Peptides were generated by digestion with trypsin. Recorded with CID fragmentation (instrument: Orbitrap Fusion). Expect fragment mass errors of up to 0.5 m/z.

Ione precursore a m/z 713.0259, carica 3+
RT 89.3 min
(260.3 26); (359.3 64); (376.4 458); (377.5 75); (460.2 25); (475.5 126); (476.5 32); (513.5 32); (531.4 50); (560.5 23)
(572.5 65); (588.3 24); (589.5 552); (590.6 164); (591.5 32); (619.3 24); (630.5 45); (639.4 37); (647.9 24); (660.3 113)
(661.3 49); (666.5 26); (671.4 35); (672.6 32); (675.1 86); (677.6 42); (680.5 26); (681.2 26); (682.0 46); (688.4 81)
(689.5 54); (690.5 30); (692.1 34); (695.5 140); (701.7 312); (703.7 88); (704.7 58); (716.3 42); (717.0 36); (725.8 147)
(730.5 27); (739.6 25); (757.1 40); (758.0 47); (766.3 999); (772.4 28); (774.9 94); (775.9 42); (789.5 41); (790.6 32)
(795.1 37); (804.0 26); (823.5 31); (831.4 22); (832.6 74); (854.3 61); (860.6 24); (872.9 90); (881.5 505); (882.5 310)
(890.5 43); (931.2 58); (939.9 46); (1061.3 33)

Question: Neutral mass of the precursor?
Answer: A neutral mass of 2136.056 Da follows from (m/z − 1.00728) × 3.

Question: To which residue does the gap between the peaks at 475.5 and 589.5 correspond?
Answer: gap=114.0; residue=asparagine (N); residue mass=114.0

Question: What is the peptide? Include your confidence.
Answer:
* C(+57.02)VVTAEDGTQSEATVNVK(+229.16) [almost certain, 99%]

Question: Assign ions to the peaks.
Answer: 260.3 b2, 376.4 y1, 377.5 y1+i, 460.2 b4, 475.5 y2, 476.5 y2+i, 589.5 y3, 590.6 y3+i, 660.3 b6, 661.3 b6+i, 675.1 b13^2, 682.0 y11^2, 688.4 y4, 739.6 y12^2, 766.3 b15-H2O^2, 774.9 b15^2, 789.5 y5, 804.0 y13^2, 860.6 y6, 872.9 b17-H2O^2 or b17-NH3^2, 881.5 b17^2

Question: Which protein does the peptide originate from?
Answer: Neural cell adhesion molecule 1 (Ncam1, P13595), residues 96 to 113.

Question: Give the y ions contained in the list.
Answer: y1, y2, y3, y4, y5, y6, y11, y12 and y13.

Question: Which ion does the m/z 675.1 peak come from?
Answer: At m/z 675.1: b13^2, corresponding to the first 13 residues (CVVTAEDGTQSEA), charge 2+.

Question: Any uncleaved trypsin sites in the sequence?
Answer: It has none.